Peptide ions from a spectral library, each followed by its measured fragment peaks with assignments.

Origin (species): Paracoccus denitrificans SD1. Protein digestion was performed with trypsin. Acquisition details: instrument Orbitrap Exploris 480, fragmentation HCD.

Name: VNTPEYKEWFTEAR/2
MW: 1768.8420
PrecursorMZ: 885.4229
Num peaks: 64
129.102 4
161.745 3
169.097 5
175.119 21 y1
185.165 4
197.092 5 b2-17
199.108 6 TP internal
214.118 49 b2
216.098 8 NT internal
227.102 14 PE internal
246.156 25 y2
269.160 7
271.140 4
292.165 5 YK internal
297.156 2 b3-18
310.140 4 TPE-18 internal
315.166 20 b3
328.149 5 TPE internal
375.197 4 y3
390.164 7 PEY internal
476.246 8 y4
518.261 5 PEYK internal
521.083 10
523.250 2 b5-18
541.262 2 b5
615.302 11 y9^2
623.313 15 y5
633.608 2
670.817 2 y10-18^2
679.821 2 y10^2
684.963 9
685.297 5
686.310 4 b6-18
719.339 4 y11-18^2
728.348 100 y11^2
756.860 5
769.868 15 y12-18^2
778.871 36 y12^2
809.395 22 y6
826.889 5 y13-18^2
827.385 6 y13-17^2
835.893 14 y13^2
841.875 4
862.934 4
863.416 6
867.910 5
875.945 6
876.426 25 p-18^2
938.435 35 y7
961.457 4 b8
1026.946 2
1066.536 26 y8
1081.508 4
1087.509 2
1091.532 2
1165.607 4
1166.584 4
1229.597 22 y9
1312.664 5
1313.672 7
1358.636 8 y10
1455.691 65 y11
1556.749 7 y12
1594.777 5
Assignment confidence: 0.90

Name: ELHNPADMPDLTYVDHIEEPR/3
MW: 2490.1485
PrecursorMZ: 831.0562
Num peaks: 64
213.087 12 PD internal
214.155 13
226.155 12
244.165 90
252.109 34 HN internal
272.171 67 y2
284.124 25 PAD internal
357.249 17
362.182 18 b3-18
380.192 57 b3
387.169 6
390.703 10 y6^2
398.167 11 NPAD internal
401.214 8 y3
415.163 9 PADM internal
448.224 11
466.240 8 a4
476.225 22 b4-18
494.235 40 b4
530.257 18 y4
579.283 10 y9^2
594.802 9
629.804 6 y10^2
643.340 17 y5
686.350 7 y11^2
710.895 8
748.361 8
750.346 9 y19^3
759.338 7 b7-18
777.352 11 b7
780.400 32 y6
784.459 7
791.446 6
792.385 28 y13^2
822.458 38
822.953 100
825.055 8 p-18^3
825.385 19 p-17^3
857.908 13 y14^2
895.426 35 y7
897.555 7
908.392 14 b8
915.918 8
985.493 8
990.459 8 y17-18^2
994.495 25 y8
999.468 50 y17^2
999.968 67 y17^2 isotope
1034.598 19
1056.491 9 y18^2
1090.514 12
1120.465 8 b10
1157.558 27 y9
1189.586 10
1206.605 6
1258.602 22 y10
1288.652 21
1305.680 11
1371.687 7 y11
1400.760 12
1401.740 31
1418.764 24
1420.777 12
1583.770 34 y13
Assignment confidence: 0.99

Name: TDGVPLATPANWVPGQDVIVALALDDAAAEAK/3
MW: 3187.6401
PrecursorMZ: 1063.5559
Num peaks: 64
227.102 21
265.117 7
274.103 23 b3
283.140 24 PAN internal
340.186 11
345.176 11 a4
347.193 9 y3
373.171 22 b4
383.227 8 PLAT internal
398.166 63 PGQD internal
411.223 6
418.229 27 y4
469.238 25
489.265 12 y5
497.235 78 PGQDV internal
560.303 21 y6
568.284 19 PANWV internal
610.318 47 PGQDVI internal
654.351 6 b7
675.330 25 y7
709.387 37
710.379 8
737.368 6
753.426 6
755.393 39 b8
756.379 8
780.424 35
781.417 7
790.358 60 y8
851.431 10
852.449 12 b9
882.458 9
893.498 8
903.442 78 y9
933.469 8
933.992 11 y19^2
934.495 24
950.508 27
951.500 8
974.478 100 y10
1037.514 7 b11
1087.570 53 y11
1092.530 22
1158.601 62 y12
1161.580 9
1193.632 7
1205.630 21
1206.611 9
1221.585 12
1223.611 21 b12
1224.598 10
1257.665 37 y13
1304.665 12 b13-18
1306.641 22
1322.678 100 b13
1352.683 32
1354.723 8
1370.748 38 y14
1423.719 40
1763.874 8
1866.971 25 y19
2837.986 6
2987.309 8
3142.841 8
Assignment confidence: 0.99

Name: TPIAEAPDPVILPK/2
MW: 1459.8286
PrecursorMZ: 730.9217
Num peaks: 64
102.056 5 imm. E
129.103 5 y1-18
157.134 74
171.113 11 a2
173.092 7
175.119 26
183.149 8
185.128 60
199.108 17 b2
201.087 23
211.144 7
243.133 6
244.165 31 y2
245.076 8
251.102 5
282.181 7 PIA internal
312.182 19
314.098 11
314.171 22
332.108 8
357.249 9 y3
358.161 7
383.231 11 b4
427.182 5
429.197 9
459.246 18
482.260 6 PIAEA internal
498.220 9
512.272 12 b5
516.223 10
522.293 6 PDPVI internal
565.292 6 b6-18
572.330 9
583.308 14 b6
629.314 10
635.376 10 PDPVIL internal
638.320 10
666.454 18 y6
673.377 20
721.375 6
774.427 19
795.384 5 b8
813.436 5
814.422 5
818.395 6
819.398 8
831.447 100
878.533 21 y8
917.467 5
918.469 6
944.531 29
949.574 14 y9
991.509 6 b10
1031.562 28
1032.548 15
1033.499 17
1078.613 13 y10
1128.586 5
1146.586 44
1149.649 20 y11
1257.618 6
1259.654 4
1262.732 6 y12
1275.636 25
Assignment confidence: 0.99

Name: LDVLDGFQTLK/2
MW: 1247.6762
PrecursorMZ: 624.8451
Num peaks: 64
87.100 3
89.824 4
97.367 4
101.071 3 imm. Q
104.053 4
110.072 9
120.073 4
120.081 52 imm. F
129.102 10 y1-18
130.065 12
130.086 9 y1-17
136.076 12
143.081 9
143.118 4
147.113 18 y1
155.081 4
157.133 16
159.092 3
170.060 4
175.119 11
183.113 19
185.128 3
185.165 19 VL-28 internal
187.108 9 DV-28 internal
201.123 39 a2
205.098 8 GF internal
213.160 9 VL internal
215.102 8 DV internal
229.095 4
229.118 100 b2
229.153 3
251.150 3
260.196 11 y2
272.171 8
276.134 11 FQ internal
282.181 4
300.191 8 a3
328.186 57 b3
328.223 3
347.172 12
352.165 26
361.244 19 y3
378.181 8
380.193 10
395.209 7
395.265 8
423.201 9
434.202 7 GFQT internal
449.218 3
466.243 14
489.302 7 y4
494.239 9
511.233 3
531.213 3
549.232 7
636.374 7 y5
644.300 7
693.392 48 y6
722.394 8
790.412 4 y7-18
808.419 96 y7
921.503 75 y8
1020.572 28 y9
1135.599 24 y10
Assignment confidence: 0.99